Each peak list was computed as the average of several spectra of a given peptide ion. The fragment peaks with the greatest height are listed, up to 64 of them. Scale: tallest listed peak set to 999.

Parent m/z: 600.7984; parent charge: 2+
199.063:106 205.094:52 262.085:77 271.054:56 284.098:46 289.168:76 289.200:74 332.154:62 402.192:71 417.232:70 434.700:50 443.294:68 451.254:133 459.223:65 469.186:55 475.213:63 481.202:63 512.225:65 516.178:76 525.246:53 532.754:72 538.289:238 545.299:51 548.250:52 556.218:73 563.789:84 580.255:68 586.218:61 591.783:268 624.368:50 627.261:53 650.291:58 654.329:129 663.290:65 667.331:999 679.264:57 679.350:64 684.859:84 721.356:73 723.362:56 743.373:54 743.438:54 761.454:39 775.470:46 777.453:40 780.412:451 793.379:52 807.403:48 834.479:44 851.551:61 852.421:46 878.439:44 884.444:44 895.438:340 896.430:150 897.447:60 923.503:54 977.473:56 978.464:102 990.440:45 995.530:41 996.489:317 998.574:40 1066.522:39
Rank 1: GFTDIESYLR (prob. 0.99)
Mods: none | Calculated monoisotopic mass: 1199.5823 Da | Share of listed intensity explained: 49% | Bonds covered: 6 of 9 | Residues the ladder does not order: G1-F2, Y8-R10
Ion assignments: b2 at 205.094 | y3 at 451.254 | y4 at 538.289 | p-18(2+) at 591.783 | b6 at 663.290 | y5 at 667.331 | y6 at 780.412 | y7 at 895.438 | y7 iso1 at 896.430 | y7 iso2 at 897.447 | y8 at 996.489

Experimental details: Species sampled: Zea mays. Fragmentation mode: CID.